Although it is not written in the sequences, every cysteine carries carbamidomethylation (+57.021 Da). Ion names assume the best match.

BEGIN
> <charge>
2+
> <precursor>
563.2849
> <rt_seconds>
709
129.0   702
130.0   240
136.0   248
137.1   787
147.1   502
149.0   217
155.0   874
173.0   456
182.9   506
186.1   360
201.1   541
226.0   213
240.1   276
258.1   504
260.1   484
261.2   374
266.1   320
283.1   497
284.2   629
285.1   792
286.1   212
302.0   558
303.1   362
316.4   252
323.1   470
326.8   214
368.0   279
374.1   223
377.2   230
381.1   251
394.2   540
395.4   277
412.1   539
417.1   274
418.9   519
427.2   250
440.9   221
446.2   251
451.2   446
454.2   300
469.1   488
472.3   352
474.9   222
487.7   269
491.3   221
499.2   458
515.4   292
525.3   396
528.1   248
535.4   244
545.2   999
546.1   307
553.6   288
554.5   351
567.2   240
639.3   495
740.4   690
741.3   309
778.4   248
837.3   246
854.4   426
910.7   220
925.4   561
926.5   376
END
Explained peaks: 155.0: y1 +K[+8.0142], 283.1: y2 +Q, 412.1: y3 +E, 525.3: y4 +I, 639.3: y5 +N, 740.4: y6 +T, 854.4: y7 +N, 925.4: y8 +A, 201.1: b2 +EA, 137.1: y1-H2O, 837.3: y7-NH3, 469.1: b5-H2O, 173.0: a2, 554.5: precursor-H2O(2+), 741.3: y6+i, 926.5: y8+i
Leading candidate: EAANTNIEQK[+8.0142], 99%
Mods: a heavy SILAC label on K10
Formula: C39[13C]6H76N12[15N]2O19
Matched intensity: 32%
Backbone bonds with an ion: 8 of 9
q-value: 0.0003
Protein: ATP-dependent RNA helicase ROK1 (ROK1, P45818)
Taxon: Saccharomyces cerevisiae

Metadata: Species of origin: Saccharomyces cerevisiae. Sample details: material: chromatin fraction. For digestion, trypsin was used. MS2 spectra: HCD, acquired on Orbitrap Fusion. Low-resolution MS/MS; allow 0.5 m/z on fragment masses.